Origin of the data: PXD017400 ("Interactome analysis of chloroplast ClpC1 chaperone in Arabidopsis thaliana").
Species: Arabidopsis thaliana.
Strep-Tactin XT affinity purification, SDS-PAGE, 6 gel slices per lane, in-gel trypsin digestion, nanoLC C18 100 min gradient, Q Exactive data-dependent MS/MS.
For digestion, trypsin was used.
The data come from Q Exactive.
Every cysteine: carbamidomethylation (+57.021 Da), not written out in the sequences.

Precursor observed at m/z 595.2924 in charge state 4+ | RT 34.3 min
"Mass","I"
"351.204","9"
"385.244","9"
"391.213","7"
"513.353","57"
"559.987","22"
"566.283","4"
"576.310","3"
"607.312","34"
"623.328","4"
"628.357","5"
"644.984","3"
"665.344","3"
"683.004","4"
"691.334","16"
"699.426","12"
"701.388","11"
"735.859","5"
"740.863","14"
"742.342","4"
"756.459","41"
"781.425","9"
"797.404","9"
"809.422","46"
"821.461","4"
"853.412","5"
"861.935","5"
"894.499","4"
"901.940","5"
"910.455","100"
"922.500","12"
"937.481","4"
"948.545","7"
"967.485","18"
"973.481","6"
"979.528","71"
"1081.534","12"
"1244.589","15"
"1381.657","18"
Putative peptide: AGGFPEPEIVHYNPKEFDFGK
Reliability: confident, 99%
Elemental formula: C112H156N26O32 | Theoretical neutral mass: 2377.1379 Da | Precursor error: +1.1 ppm | Matched intensity: 43% | Bonds covered: 10 of 20 | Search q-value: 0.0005 | Measured neutral mass: 2377.140 Da | Residues whose order the peaks leave open: A1-E6, P14-K15, E16-D18, F19-K21
Fragment matches: 351.204 y3; 742.342 y6; 967.485 y8; 1081.534 y9; 1244.589 y10; 1381.657 y11; 691.334 y11++; 740.863 y12++; 797.404 y13++; 861.935 y14++; 910.455 y15++; 607.312 y15+++; 853.412 y7-NH3; 901.940 y15-NH3++; 566.283 internal PEPEI